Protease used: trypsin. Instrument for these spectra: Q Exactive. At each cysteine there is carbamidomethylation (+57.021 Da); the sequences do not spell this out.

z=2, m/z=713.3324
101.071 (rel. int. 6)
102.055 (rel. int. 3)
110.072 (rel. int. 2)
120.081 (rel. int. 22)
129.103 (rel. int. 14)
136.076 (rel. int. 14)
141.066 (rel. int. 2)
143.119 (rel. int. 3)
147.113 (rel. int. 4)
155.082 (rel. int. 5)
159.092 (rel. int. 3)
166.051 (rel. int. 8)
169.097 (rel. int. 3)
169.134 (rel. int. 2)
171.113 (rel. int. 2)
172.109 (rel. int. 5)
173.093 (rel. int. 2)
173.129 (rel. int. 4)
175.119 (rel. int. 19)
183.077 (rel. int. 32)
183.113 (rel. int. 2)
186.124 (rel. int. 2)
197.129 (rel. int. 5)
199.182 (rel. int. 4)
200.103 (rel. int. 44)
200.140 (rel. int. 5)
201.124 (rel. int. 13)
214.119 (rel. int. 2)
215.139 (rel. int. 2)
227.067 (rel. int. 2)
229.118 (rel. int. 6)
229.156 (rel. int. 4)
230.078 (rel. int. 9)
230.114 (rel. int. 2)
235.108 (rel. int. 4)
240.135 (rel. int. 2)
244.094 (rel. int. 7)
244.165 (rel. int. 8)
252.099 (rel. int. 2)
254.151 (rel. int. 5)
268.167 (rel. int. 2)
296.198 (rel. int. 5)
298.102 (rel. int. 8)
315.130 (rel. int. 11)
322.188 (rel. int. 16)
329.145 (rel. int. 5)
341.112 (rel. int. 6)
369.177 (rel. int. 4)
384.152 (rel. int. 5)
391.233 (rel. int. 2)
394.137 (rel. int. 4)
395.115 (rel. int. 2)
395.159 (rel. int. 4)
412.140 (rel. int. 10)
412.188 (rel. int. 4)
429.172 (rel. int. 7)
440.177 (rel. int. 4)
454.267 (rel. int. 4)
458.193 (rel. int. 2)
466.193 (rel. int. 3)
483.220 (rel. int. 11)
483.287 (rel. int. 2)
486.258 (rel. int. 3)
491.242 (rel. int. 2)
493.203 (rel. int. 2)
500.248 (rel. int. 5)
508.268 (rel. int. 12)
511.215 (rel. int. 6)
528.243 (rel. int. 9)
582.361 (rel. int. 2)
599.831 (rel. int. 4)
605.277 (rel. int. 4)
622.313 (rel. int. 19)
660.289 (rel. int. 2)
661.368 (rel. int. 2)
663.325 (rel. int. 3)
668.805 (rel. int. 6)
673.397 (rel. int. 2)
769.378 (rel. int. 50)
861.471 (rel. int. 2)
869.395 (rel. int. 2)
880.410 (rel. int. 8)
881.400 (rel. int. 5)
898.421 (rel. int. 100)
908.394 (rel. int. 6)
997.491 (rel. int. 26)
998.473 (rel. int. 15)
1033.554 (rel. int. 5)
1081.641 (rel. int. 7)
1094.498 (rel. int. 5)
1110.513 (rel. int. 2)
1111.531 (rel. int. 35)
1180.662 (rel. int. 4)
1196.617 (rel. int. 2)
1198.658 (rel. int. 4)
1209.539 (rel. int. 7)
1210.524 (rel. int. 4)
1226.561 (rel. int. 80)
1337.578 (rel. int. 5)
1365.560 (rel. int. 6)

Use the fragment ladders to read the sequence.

From precursor m/z 713.3324 and charge 2+, the neutral mass comes to 1424.650 Da.

y series | from C-terminus | start H2O + H+ (19.018):
y1 175.119: +156.101 = R
y2 322.188: +147.069 = F
y3 508.268: +186.080 = W
y4 622.313: +114.045 = N
y5 769.378: +147.065 = F
y6 898.421: +129.043 = E
y7 997.491: +99.070 = V
y8 1111.531: +114.040 = N
y9 1226.561: +115.030 = D
Taking the last y ion from MH+ leaves 199.10 = a gap consistent with A + Q

For the b series, read from the N-terminus and start from a proton (1.007):
b2 200.103: +199.096 = a gap consistent with A + Q
b3 315.130: +115.027 = D
b4 429.172: +114.042 = N
b5 528.243: +99.071 = V

That gives <199.096>DNVEFNWFR; these steps do not settle the rest.

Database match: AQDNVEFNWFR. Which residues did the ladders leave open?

AQ accounts for the 199.096 gap (calc. 199.096).
Its calculated mass is 1424.647 Da, and the precursor gives 1424.650.

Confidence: almost certain
Assignments:
ion	m/z
y1+	175.12
y2+	322.19
y3+	508.27
y4+	622.31
y5+	769.38
y6+	898.42
y7+	997.49
y8+	1111.53
y9+	1226.56
b2+	200.10
b3+	315.13
b4+	429.17
b5+	528.24
y3-NH3+	491.24
y6-H2O+	880.41
y6-NH3+	881.40
y8-NH3+	1094.50
y9-NH3+	1209.54
y10-H2O++	668.81
b2-NH3+	183.08
b3-NH3+	298.10
b5-NH3+	511.22
a2+	172.11
a5+	500.25
internal NV-CO	186.12
internal VE-CO	201.12
internal NV	214.12
internal VE	229.12
internal DN	230.08
internal QD	244.09
internal DNV	329.15
imm Q	101.07
imm E	102.06
imm F	120.08
imm W	159.09